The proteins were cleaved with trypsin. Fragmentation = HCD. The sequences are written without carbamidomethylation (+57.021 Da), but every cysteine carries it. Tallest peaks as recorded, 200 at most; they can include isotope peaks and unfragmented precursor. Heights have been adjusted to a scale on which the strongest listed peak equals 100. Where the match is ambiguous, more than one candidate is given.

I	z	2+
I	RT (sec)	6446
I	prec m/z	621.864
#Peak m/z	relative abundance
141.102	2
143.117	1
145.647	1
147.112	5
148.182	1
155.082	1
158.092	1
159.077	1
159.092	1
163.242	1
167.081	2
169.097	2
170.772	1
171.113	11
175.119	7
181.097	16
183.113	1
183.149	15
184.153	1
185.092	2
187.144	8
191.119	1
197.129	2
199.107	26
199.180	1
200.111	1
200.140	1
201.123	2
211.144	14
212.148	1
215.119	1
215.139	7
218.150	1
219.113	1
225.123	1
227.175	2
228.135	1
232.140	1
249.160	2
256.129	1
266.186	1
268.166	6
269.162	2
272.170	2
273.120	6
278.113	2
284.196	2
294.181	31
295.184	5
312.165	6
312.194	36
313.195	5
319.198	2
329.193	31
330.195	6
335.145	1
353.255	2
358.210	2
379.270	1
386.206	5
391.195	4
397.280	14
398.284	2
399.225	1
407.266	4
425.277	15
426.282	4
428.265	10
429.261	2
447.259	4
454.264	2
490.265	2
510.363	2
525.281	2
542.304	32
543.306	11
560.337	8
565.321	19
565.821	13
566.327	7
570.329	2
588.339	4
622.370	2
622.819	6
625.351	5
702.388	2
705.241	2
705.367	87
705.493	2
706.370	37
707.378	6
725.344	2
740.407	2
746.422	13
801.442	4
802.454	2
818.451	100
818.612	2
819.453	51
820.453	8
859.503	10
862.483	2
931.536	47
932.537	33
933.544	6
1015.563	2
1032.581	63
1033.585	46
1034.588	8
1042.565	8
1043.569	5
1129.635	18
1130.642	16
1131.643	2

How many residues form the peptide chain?
Its length is 11 residues.

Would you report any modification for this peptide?
The answer is no.

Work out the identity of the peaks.
y1+ +R (175.119), y2+ +G (232.140), y3+ +P (329.193), y4+ +V (428.265), y5+ +N (542.304), y6+ +Y (705.367), y7+ +L (818.451), y8+ +I (931.536), y9+ +T (1032.581), y10+ +P (1129.635), y10++ (565.321), b2+ +IP (211.144), b3+ +T (312.194), b4+ +I (425.277), y1-NH3+ (158.092), y3-NH3+ (312.165), y5-NH3+ (525.281), y9-NH3+ (1015.563), b3-H2O+ (294.181), b4-H2O+ (407.266), a2+ (183.149), a3+ (284.196), a4+ (397.280), int. PG (155.082), int. PT-CO (171.113), int. PT-H2O (181.097), int. TI-CO (187.144), int. VP (197.129), int. PT (199.107), int. IL-CO (199.180), int. TI (215.139), int. IL (227.175), int. YN (278.113), int. LYN (391.195), int. LYNV (490.265), int. PTILY (588.339), a2+ isotope (184.153), int. PT isotope (200.111), b2+ isotope (212.148), b3-H2O+ isotope (295.184), b3+ isotope (313.195), y3+ isotope (330.195), a4+ isotope (398.284), b4+ isotope (426.282), y5+ isotope (543.306), y10++ isotope (565.821), y10++ 2nd isotope (566.327), y6+ isotope (706.370), y6+ 2nd isotope (707.378), y7+ isotope (819.453), y7+ 2nd isotope (820.453), y8+ isotope (932.537), y8+ 2nd isotope (933.544), y9+ isotope (1033.585), y9+ 2nd isotope (1034.588), y10+ isotope (1130.642), y10+ 2nd isotope (1131.643)

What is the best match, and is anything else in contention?
IPTILYNVPGR, 0.95
Further peaks fit a co-eluting peptide: ASNLIWLQATK (2+), giving y1+ (147.112), b2+ (159.077), b3+ (273.120), y3+ (319.198), b4+ (386.206), y4+ (447.259), y5+ (560.337), y6+ (746.422), y7+ (859.503)